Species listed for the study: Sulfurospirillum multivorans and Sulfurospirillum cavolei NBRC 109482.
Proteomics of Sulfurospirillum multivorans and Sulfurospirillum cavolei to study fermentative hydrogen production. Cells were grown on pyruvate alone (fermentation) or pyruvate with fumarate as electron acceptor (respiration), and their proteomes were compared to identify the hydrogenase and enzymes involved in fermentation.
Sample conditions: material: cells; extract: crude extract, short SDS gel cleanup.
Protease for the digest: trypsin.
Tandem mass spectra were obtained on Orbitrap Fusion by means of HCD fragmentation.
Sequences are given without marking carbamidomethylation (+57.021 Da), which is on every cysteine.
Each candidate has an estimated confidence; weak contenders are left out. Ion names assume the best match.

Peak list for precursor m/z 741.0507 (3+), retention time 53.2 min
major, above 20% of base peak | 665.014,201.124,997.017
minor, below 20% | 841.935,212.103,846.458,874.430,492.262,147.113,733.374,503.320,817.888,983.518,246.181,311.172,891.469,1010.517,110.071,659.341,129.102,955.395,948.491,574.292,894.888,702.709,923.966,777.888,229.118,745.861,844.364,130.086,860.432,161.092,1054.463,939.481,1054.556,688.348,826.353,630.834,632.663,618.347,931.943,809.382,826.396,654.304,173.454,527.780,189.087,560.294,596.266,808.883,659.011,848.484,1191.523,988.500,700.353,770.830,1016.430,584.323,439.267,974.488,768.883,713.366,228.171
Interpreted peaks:
H immonium 110.07
y1-H2O 129.10
y1-NH3 130.09
y1 147.11
a2 201.12
internal PN 212.10
y2-H2O 228.17
b2 229.12
y2 246.18
internal PNV 311.17
internal PNVK 439.27
y9^2+ 492.26
y5 503.32
y10^2+ 527.78
y11^2+ 584.32
y6 618.35
y17^3+ 632.66
y18^3+ 665.01
b12^2+ 688.35
y19^3+ 702.71
y13^2+ 713.37
y7 733.37
y14-H2O^2+ 768.88
y14^2+ 777.89
y15^2+ 841.94
y8 846.46
y16^2+ 891.47
b17^2+ 931.94
y17-H2O^2+ 939.48
y17^2+ 948.49
y9 983.52
y18^2+ 997.02
y10 1054.56
Rank 1: DIPNVKEEELAHLDDSGIVK
Assignment confidence: 0.99
Chemical formula: C96H157N25O35
Precursor error: +1.3 ppm
Backbone bonds with an ion: 17 of 19
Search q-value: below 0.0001
Organism: Sulfurospirillum multivorans
Order not shown by the fragments: S16-G17